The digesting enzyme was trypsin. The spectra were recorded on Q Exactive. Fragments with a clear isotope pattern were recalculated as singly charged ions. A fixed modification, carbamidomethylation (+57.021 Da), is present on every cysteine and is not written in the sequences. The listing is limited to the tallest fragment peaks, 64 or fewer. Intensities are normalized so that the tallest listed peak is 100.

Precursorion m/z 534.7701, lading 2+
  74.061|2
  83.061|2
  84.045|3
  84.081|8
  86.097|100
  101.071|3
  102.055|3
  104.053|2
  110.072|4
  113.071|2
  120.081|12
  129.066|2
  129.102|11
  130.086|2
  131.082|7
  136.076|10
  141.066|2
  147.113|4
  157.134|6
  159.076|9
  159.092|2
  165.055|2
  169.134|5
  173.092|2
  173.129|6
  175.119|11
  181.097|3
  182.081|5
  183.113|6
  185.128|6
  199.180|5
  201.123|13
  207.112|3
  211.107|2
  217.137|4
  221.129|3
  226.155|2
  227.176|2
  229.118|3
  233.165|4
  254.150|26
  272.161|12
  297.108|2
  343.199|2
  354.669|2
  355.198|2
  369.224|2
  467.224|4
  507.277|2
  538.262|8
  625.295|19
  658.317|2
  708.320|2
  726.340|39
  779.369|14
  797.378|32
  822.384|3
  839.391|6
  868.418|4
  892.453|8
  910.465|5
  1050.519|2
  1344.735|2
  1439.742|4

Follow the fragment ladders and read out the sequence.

Given a precursor m/z of 534.7701 and a charge of 2+, the neutral mass equals 1067.526 Da.

In the y series, reading runs from the C-terminus and begins at water plus a proton (19.018):
y1 175.119: +156.101 = R
y3 467.224: +292.105 = a gap that may be E + Y (this step gives no order)
y4 538.262: +71.038 = A
y5 625.295: +87.033 = S
y6 726.340: +101.045 = T
y7 797.378: +71.038 = A
y8 910.465: +113.087 = L/I
Last y ion to MH+: 158.07 = a gap that may be A + S, or G + T (this step gives no order)

b series, read from the N-terminus, beginning at a proton (1.007):
b2 159.076: +158.069 = a gap that may be A + S, or G + T (this step gives no order)
b3 272.161: +113.085 = L/I
b4 343.199: +71.038 = A

That gives {158.069}LATSA{292.105}R; these steps do not settle the rest. Read L as L or I.

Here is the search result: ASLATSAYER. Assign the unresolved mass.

The gap of 158.069 is AS, calculated 158.069.
The gap of 292.105 is YE, calculated 292.106.
The whole peptide comes to 1067.525 Da, against 1067.526 measured.

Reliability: 0.99
Interpreted peaks: y1+ = 175.119; y3+ = 467.224; y4+ = 538.262; y5+ = 625.295; y6+ = 726.340; y7+ = 797.378; y8+ = 910.465; b2+ = 159.076; b3+ = 272.161; b4+ = 343.199; y6-H2O++ = 354.669; y7-H2O+ = 779.369; y8-H2O+ = 892.453; b2-H2O+ = 141.066; b3-H2O+ = 254.150; a2+ = 131.082; internal-LA-CO = 157.134; internal-AT = 173.092; internal-SL-CO = 173.129; internal-SL-H2O = 183.113; internal-LA = 185.128; internal-SL = 201.123; T immonium = 74.061; E-H2O immonium = 84.045; L/I immonium = 86.097; E immonium = 102.055; Y immonium = 136.076